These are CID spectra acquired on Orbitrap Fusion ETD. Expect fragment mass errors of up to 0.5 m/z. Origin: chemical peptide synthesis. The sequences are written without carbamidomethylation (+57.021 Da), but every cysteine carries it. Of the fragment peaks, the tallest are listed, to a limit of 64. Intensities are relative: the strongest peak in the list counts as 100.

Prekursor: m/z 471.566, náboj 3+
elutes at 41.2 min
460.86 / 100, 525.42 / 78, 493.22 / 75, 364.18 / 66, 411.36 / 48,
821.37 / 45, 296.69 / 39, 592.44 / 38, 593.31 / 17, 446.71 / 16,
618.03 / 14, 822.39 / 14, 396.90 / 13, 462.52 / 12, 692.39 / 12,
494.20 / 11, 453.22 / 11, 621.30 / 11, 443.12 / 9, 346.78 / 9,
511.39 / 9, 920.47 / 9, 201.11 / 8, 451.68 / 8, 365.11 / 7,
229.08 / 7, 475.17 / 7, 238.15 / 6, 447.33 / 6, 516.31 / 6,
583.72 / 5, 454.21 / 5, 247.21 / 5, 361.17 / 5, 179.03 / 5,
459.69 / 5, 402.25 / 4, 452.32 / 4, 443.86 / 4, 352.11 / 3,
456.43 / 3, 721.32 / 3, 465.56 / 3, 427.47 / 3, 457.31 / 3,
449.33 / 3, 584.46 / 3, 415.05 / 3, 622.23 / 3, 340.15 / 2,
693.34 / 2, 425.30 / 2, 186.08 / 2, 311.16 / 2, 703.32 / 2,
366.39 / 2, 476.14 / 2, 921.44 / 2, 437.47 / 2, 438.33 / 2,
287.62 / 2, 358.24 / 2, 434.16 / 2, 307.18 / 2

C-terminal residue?
Cysteine, symbol C.

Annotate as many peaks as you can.
y1 +C at 179.03, y2 +K at 307.18, y3 +G at 364.18, y4 +E at 493.22, y5 +V at 592.44, y5++ at 296.69, y6 +E at 721.32, y6++ at 361.17, y7++ +A at 396.90, b2 +DL at 229.08, b6 at 621.30, b6++ at 311.16, b7 +A at 692.39, b7++ at 346.78, b8 +E at 821.37, b8++ at 411.36, b9 +V at 920.47, b9++ at 460.86, b10++ +E at 525.42, b12++ +GK at 618.03, y4-H2O at 475.17, y6-H2O at 703.32, a2 at 201.11, y3 isotope at 365.11, y4 isotope at 494.20, y5 isotope at 593.31, b6 isotope at 622.23, b7 isotope at 693.34, b8 isotope at 822.39, b9 isotope at 921.44

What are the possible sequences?
DLAHLAAEVEGKC
Assignment confidence: confident

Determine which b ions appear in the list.
b2, b6, b7, b8, b9, b10 and b12.